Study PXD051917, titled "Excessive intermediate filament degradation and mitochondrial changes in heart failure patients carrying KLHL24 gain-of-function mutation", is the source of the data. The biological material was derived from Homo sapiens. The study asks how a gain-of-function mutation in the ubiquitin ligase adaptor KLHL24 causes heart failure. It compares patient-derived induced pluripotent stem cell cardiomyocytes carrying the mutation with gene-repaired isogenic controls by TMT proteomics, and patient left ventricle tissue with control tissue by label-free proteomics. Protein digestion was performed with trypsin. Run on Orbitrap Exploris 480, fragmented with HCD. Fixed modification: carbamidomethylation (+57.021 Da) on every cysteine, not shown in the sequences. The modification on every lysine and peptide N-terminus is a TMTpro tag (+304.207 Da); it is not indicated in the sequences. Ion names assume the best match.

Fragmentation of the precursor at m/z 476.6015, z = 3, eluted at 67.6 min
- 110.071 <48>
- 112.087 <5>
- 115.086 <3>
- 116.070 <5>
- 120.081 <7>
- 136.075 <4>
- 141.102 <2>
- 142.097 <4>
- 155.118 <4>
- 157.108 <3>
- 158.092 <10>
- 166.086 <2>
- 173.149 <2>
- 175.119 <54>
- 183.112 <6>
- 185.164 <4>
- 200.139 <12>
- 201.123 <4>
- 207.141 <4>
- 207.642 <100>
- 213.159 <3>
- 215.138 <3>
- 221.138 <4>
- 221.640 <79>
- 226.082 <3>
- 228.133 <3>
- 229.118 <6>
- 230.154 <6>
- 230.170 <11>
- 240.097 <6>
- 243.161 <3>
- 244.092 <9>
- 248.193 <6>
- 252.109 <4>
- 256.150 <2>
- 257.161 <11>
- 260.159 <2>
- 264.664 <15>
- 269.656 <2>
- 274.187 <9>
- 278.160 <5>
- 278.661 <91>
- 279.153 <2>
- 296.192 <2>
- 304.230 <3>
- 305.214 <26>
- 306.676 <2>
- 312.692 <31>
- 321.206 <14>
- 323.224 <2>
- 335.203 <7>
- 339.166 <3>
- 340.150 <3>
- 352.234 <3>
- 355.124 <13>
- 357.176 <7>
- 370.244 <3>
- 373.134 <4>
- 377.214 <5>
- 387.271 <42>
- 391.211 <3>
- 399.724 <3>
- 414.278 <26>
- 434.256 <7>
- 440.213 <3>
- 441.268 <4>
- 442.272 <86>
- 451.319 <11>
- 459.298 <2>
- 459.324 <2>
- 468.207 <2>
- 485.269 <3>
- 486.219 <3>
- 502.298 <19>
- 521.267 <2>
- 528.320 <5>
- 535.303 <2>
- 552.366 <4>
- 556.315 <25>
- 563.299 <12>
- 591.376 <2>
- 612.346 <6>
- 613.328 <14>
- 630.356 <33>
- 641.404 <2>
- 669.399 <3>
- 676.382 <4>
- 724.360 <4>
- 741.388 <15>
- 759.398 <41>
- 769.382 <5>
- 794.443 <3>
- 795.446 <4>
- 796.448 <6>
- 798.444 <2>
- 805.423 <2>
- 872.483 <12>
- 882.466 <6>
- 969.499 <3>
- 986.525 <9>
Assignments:
175.12 y1
274.19 y2
387.27 y3
502.30 y4
630.36 y5
759.40 y6
872.48 y7
986.53 y8
442.27 b1
221.64 b1 2+
556.32 b2
278.66 b2 2+
669.40 b3
335.20 b3 2+
798.44 b4
399.72 b4 2+
521.27 b6 2+
157.11 y1-H2O
158.09 y1-NH3
257.16 y2-NH3
370.24 y3-NH3
485.27 y4-NH3
612.35 y5-H2O
613.33 y5-NH3
306.68 y5-H2O 2+
741.39 y6-H2O
969.50 y8-NH3
269.66 b2-H2O 2+
391.21 b4-NH3 2+
414.28 a1
528.32 a2
641.40 a3
185.16 internal-LV-CO
200.14 internal-NL-CO
201.12 internal-DL-CO
213.16 internal-LV
228.13 internal-NL
229.12 internal-DL
244.09 internal-QD
339.17 internal-NLE-H2O
355.12 internal-EQD-H2O
357.18 internal-NLE
373.13 internal-EQD
486.22 internal-LEQD
110.07 H immonium
112.09 R-NH3 immonium
305.21 cleaved tag
Call: HNLEQDLVR - high, 99%
Molecular formula: C55[13C]7H103N17[15N]2O19
Monoisotopic mass: 1426.7853 Da
Backbone bonds with an ion: 8 of 8
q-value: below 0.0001
Protein match: Serine/threonine-protein kinase TAO1 (TAOK1, Q7L7X3)
Taxon: Homo sapiens
Measured neutral mass: 1426.783 Da